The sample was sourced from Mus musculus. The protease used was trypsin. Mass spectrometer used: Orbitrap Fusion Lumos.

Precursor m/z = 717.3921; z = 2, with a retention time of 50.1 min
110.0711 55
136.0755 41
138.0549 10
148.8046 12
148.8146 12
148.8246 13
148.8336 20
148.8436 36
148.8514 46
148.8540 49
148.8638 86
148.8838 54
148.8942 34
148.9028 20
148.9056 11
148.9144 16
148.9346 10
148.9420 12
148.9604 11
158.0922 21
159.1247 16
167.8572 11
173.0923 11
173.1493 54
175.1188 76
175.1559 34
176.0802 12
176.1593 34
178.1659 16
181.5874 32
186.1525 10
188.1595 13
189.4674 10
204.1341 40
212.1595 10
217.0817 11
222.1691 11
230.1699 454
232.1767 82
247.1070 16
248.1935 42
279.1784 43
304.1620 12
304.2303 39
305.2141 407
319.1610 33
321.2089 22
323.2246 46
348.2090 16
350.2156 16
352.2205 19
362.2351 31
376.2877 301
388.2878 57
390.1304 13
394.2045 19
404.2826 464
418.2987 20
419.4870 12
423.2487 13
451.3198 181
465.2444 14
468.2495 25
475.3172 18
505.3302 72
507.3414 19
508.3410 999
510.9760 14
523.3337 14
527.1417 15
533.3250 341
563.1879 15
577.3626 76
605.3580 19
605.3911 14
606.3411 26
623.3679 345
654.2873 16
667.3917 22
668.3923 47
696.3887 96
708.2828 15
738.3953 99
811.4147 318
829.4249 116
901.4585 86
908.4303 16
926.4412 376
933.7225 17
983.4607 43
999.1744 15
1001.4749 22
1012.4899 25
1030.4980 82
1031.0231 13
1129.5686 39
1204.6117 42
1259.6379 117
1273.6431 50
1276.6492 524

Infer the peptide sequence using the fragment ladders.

Given a precursor m/z of 717.3921 and a charge of 2+, the neutral mass equals 1432.770 Da.

With water plus a proton (19.018) as the starting point, the y ladder from the C-terminus reads:
y1 451.3198: +432.3020 = K(+304.21)
y2 508.3410: +57.0212 = G
y3 623.3679: +115.0269 = tentatively D
y4 738.3953: +115.0274 = D
y5 901.4585: +163.0632 = Y
y6 1030.4980: +129.0395 = E
Delta mass, final y ion to intact peptide (MH+): 403.28 = V with the terminal +304.21

b series, N-terminal end first, starting from the mass of a proton (1.007):
b1 404.2826: +403.2753 = V with the terminal +304.21
b2 533.3250: +129.0424 = E
b3 696.3887: +163.0637 = Y
b4 811.4147: +115.0260 = D
b5 926.4412: +115.0265 = tentatively D
b6 983.4607: +57.0195 = G
The last b ion falls 432.31 short of MH+ minus water, which corresponds to K(+304.21)

Reading, N- to C-terminus: [TMTpro]-VEYD<115.0265>GK[TMTpro] (unresolved stretches are given as masses).

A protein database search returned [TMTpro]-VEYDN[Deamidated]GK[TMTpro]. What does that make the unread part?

115.0265 = N[Deamidated] (calculated 115.027)
Total: 1432.770 Da calculated, 1432.770 Da from the precursor.

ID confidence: 99%
Matched peaks: Imm-Y 136.0755 | cleaved tag 305.2141 | a1 376.2877 | b1 404.2826 | y1 451.3198 | a2 505.3302 | y2 508.3410 | b2 533.3250 | y3-18 605.3580 | y3-17 606.3411 | y3 623.3679 | a3 668.3923 | b3 696.3887 | y4 738.3953 | b4 811.4147 | y5 901.4585 | b5-18 908.4303 | b5 926.4412 | b6 983.4607 | y6-18 1012.4899 | y6 1030.4980